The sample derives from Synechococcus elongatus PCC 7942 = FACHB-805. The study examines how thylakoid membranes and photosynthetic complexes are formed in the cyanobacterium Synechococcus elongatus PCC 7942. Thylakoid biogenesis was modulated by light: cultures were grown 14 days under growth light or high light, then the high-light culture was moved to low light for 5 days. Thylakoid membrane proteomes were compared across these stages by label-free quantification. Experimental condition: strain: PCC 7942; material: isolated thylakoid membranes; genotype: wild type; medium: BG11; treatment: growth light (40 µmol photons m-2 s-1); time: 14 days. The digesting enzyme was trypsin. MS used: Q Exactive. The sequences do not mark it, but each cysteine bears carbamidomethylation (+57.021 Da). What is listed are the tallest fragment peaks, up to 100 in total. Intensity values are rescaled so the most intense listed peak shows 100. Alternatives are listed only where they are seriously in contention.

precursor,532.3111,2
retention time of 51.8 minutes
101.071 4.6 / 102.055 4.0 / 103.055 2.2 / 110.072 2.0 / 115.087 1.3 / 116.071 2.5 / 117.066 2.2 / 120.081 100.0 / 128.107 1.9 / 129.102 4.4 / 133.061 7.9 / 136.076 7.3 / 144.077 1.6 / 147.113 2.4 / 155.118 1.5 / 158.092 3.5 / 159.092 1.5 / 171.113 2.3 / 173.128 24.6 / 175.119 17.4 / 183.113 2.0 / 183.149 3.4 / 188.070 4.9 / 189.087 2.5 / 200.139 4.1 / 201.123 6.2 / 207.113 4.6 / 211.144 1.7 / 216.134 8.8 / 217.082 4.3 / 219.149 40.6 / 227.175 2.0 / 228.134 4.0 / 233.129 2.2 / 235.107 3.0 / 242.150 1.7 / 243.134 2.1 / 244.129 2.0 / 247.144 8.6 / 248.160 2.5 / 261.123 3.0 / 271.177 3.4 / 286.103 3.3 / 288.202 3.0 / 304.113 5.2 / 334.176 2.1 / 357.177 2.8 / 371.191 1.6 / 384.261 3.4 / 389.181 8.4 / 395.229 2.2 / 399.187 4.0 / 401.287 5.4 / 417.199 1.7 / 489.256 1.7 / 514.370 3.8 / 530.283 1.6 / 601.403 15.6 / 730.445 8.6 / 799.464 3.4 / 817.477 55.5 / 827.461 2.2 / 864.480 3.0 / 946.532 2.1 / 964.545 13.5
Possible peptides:
- VFSESILLR: 99%
Calculated monoisotopic mass: 1062.6073 Da | Error: +0.3 ppm | Matched intensity: 76% | Bond coverage: 8 of 8 | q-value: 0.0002 | Observed mass: 1062.608 Da
Identified fragments: 102.055 = E immonium | 120.081 = F immonium | 158.092 = y1-NH3 | 173.128 = int SI-CO | 175.119 = y1 | 183.113 = int SI-H2O | 189.087 = int SE-CO | 201.123 = int SI | 207.113 = int FS-CO | 217.082 = int SE | 219.149 = a2 | 227.175 = int IL | 235.107 = int FS | 247.144 = b2 | 271.177 = y2-NH3 | 286.103 = int SES-H2O | 288.202 = y2 | 304.113 = int SES | 334.176 = b3 | 384.261 = y3-NH3 | 401.287 = y3 | 417.199 = int SESI | 514.370 = y4 | 601.403 = y5 | 730.445 = y6 | 799.464 = y7-H2O | 817.477 = y7 | 946.532 = y8-H2O | 964.545 = y8